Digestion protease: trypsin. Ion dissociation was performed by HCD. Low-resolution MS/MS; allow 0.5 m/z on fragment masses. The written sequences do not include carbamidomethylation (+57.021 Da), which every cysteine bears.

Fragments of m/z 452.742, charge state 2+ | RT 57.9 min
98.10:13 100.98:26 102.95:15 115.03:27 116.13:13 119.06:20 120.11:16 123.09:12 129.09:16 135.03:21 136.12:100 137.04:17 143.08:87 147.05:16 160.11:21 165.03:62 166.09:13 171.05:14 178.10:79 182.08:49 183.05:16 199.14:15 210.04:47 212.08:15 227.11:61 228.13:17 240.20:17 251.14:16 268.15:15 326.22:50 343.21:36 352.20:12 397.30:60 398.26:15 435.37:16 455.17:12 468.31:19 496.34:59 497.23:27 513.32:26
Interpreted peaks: imm. Y (136.12); a2 (143.08); b2 (171.05); y1 (182.08); a3 (240.20); b3 (268.15); b4 (397.30); b4 isotope (398.26); b5 (496.34)
Proposed sequence: GIPEVQVY
Estimated confidence: 98%
Mods: none; Chemical formula: C42H65N9O13; Monoisotopic mass: 903.4702 Da; Bond coverage: 5 of 7; Specificity: one end was not made by the enzyme; Residues whose order the peaks leave open: G1-I2, Q6-V7